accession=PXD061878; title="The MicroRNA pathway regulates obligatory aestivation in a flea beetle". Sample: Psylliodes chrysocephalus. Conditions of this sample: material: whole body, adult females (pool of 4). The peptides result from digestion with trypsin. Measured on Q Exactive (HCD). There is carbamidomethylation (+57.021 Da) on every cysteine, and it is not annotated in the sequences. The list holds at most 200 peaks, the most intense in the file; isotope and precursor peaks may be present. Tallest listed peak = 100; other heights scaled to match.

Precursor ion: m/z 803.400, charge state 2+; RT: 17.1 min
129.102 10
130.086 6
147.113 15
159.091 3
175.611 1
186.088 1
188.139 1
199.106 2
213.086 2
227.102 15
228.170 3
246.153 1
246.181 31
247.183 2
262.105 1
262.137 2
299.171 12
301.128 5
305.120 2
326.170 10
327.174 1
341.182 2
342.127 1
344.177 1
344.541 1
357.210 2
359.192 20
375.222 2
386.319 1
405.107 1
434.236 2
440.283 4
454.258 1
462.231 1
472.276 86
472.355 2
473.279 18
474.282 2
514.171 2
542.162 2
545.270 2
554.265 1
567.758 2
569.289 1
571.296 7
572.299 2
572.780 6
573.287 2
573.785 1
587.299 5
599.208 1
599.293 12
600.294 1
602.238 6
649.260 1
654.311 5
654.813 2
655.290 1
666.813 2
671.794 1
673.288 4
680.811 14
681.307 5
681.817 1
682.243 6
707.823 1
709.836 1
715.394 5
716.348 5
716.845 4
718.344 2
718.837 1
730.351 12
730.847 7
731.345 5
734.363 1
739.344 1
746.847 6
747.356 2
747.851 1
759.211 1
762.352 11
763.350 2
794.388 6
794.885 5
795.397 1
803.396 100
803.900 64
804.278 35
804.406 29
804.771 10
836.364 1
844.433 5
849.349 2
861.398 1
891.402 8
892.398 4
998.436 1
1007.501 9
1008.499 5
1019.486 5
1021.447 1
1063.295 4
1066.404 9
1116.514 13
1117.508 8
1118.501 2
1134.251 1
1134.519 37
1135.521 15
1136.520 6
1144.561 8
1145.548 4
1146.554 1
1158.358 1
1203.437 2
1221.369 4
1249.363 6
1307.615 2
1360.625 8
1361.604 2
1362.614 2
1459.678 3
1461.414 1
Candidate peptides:
1. IGQYHYEKDPEVK	99%
Monoisotopic mass: 1604.7835 Da
Intensity explained: 79%
Protein: glutathione transferase (PSYICH_LOCUS1989, A0A9P0G3H6)
Protein's organism: Psylliodes chrysocephalus
Order not shown by the fragments: none
Peak labels: y1-18 = 129.102, y1-17 = 130.086, y1 = 147.113, int(GQ) = 186.088, int(PE-28) = 199.106, int(DP) = 213.086, int(PE) = 227.102, y2-18 = 228.170, y2 = 246.181, y2 M+1 = 247.183, b3 = 299.171, int(YH) = 301.128, int(PEV) = 326.170, int(PEV) M+1 = 327.174, int(KDP) = 341.182, int(DPE) = 342.127, y3-18 = 357.210, y3 = 375.222, a4 = 434.236, y4-18 = 454.258, b4 = 462.231, y4 = 472.276, y4 M+1 = 473.279, y4 M+2 = 474.282, b9^2 = 567.758, y5-18 = 569.289, a5 = 571.296, a5 M+1 = 572.299, y9^2 = 572.780, y9^2 M+1 = 573.287, y9^2 M+2 = 573.785, y5 = 587.299, b5 = 599.293, b5 M+1 = 600.294, y10^2 = 654.311, y10^2 M+1 = 654.813, b11-18^2 = 671.794, b11^2 = 680.811, b11^2 M+1 = 681.307, y11-17^2 = 709.836, y6 = 715.394, y11^2 = 718.344, b12^2 = 730.351, b12^2 M+1 = 730.847, b12^2 M+2 = 731.345, a6 = 734.363, y12^2 = 746.847, b6 = 762.352, b6 M+1 = 763.350, prec-18^2 = 794.388, prec-18^2 M+1 = 794.885, prec^2 = 803.396, prec^2 M+1 = 803.900, prec^2 M+2 = 804.406, y7 = 844.433, b7 = 891.402, b7 M+1 = 892.398, y8 = 1007.501, y8 M+1 = 1008.499, b8 = 1019.486, b9-18 = 1116.514, b9 = 1134.519, b9 M+1 = 1135.521, b9 M+2 = 1136.520, y9 = 1144.561, y10 = 1307.615, b11 = 1360.625, b12 = 1459.678